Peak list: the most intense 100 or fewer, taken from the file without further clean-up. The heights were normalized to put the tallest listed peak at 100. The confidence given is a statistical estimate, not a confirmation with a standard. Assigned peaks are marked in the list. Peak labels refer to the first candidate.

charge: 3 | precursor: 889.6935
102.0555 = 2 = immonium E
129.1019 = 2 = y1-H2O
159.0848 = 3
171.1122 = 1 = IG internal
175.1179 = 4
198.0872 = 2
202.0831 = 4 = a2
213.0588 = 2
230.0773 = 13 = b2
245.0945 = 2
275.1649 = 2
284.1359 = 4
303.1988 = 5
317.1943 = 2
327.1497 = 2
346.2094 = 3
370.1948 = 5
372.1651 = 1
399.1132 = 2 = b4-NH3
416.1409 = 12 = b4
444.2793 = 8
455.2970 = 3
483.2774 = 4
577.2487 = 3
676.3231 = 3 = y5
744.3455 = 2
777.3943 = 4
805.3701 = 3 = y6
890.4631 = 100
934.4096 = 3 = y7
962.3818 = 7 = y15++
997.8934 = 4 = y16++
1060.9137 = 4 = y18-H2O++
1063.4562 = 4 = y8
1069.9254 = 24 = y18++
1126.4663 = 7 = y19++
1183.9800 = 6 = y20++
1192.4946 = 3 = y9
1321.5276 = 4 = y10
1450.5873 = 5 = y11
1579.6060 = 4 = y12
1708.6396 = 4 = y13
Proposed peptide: NDADIGSASQEEEEEEEEEEDRK
Est. probability: 99%
Alternative assignments: none close
Chemical formula: C103H159N29O54 | Matched intensity: 43% | Cleavages seen: 15 of 22 | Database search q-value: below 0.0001 | Measured neutral mass: 2666.059 Da

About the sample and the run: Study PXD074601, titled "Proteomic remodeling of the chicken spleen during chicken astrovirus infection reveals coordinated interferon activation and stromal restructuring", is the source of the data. The sample derives from Gallus gallus. Sample details: strain: specific-pathogen-free White Leghorn; material: spleen; time: 4 days post-infection. enzyme=trypsin. Note that the instrument was Q Exactive.